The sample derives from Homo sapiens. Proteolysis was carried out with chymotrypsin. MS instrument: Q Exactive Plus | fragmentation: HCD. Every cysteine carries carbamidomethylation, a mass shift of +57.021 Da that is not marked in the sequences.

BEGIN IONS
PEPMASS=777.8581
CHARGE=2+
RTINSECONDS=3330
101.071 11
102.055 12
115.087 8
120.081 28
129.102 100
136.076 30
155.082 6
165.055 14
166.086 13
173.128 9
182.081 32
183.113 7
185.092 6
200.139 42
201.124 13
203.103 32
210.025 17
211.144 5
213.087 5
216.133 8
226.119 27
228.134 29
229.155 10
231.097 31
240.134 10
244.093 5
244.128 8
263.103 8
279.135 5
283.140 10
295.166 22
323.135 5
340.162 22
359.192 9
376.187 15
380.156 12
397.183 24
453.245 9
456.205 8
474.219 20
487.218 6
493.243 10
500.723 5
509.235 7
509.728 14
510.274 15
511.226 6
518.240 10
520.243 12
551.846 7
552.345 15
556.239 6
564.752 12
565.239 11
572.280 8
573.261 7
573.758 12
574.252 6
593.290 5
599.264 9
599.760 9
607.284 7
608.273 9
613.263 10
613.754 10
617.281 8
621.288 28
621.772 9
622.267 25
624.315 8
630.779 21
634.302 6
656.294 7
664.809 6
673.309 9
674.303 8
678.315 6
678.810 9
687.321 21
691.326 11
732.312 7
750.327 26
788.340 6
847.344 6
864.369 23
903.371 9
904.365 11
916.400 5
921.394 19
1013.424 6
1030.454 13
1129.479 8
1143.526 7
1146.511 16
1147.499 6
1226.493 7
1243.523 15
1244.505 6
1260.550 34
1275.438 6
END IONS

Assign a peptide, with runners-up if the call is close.
- TEKDFENGPQNIY, probability 0.99

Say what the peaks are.
101.07 imm Q, 102.06 imm E, 120.08 imm F, 136.08 imm Y, 155.08 int(GP), 182.08 y1, 200.14 int(NI-28), 203.10 a2, 213.09 b2-18, 216.13 int(KD-28), 226.12 int(PQ), 228.13 int(NI), 231.10 b2, 244.09 int(EN), 244.13 int(KD), 263.10 int(DF), 283.14 int(GPQ), 295.17 y2, 340.16 int(PQN), 359.19 b3, 397.18 int(NGPQ), 453.25 int(PQNI), 456.21 b4-18, 474.22 b4, 500.72 b9-18^2, 509.73 b9^2, 520.24 y4-17, 564.75 b10-18^2, 565.24 b10-17^2, 573.76 b10^2, 593.29 a5, 621.29 b5, 621.77 b11-18^2, 622.27 b11-17^2, 630.78 b11^2, 678.32 b12-18^2, 678.81 b12-17^2, 687.32 b12^2, 750.33 b6, 847.34 b7-17, 864.37 b7, 904.37 b8-17, 921.39 b8, 1129.48 b10-17, 1146.51 b10, 1243.52 b11-17, 1260.55 b11

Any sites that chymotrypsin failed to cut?
After F5; 1 in total.

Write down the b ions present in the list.
b2, b3, b4, b5, b6, b7, b8, b9, b10, b11 and b12.

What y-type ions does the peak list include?
y1 and y2.